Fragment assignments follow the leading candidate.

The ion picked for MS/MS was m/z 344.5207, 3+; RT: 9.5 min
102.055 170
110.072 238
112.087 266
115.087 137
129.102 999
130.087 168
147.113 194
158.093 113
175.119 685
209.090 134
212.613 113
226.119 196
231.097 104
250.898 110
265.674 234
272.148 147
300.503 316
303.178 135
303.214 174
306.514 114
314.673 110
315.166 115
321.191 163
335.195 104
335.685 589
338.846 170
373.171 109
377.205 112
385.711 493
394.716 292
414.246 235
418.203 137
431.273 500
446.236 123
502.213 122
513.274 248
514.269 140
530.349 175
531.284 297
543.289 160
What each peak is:
102.055: Imm-E
112.087: Imm-R-NH3
129.102: y1-H2O
130.087: y1-NH3
147.113: y1
226.119: b2-H2O
265.674: y4(2+)
303.214: y2
321.191: y5-H2O(2+)
338.846: precursor-NH3(3+)
373.171: b3
385.711: y6-H2O(2+)
394.716: y6(2+)
414.246: y3-NH3
431.273: y3
502.213: b4
513.274: int(EVQR)
Best hit: DKEEVQRK - 99%
Modified residues: none
Molecular formula: C42H74N14O16
Theoretical neutral mass: 1030.5407 Da

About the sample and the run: The sample analysed here came from Homo sapiens. The sample: material: cell line; strain: DOV13. The technique used to fragment the peptides was HCD.